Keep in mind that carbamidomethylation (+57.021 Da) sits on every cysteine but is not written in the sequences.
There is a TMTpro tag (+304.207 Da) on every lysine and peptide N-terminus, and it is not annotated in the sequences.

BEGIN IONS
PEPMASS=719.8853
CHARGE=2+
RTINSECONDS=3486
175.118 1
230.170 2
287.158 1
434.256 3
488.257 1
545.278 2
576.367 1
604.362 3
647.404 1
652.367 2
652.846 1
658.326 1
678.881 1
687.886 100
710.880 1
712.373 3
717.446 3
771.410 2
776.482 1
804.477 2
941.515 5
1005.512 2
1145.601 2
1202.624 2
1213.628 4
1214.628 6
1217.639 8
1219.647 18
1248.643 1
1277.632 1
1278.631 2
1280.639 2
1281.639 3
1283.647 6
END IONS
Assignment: EGLLSM(+15.99)ANAGR (probable, 90%)
Modifications: oxidation on M6
Bond coverage: 6 of 10
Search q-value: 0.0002
Protein's organism: Homo sapiens
Observed mass: 1437.756 Da
Order taken from the database: G2-L3, A7-G10
Assignments:
  175.118 y(1)
  488.257 y(5)
  1005.512 y(10)
  434.256 b(1)
  604.362 b(3)
  717.446 b(4)
  804.477 b(5)
  658.326 y(7)-CH4SO
  771.410 y(8)-CH4SO
  941.515 y(10)-CH4SO
  576.367 a(3)
  776.482 a(5)
  687.886 precursor-CH4SO(2+)
  710.880 precursor-H2O(2+)

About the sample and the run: The biological material was derived from Homo sapiens. Sample conditions: strain: GSC456; material: glioblastoma stem cells; health: glioblastoma; fraction: 04. enzyme=trypsin. Spectra were acquired by HCD fragmentation; the instrument was Orbitrap Fusion Lumos.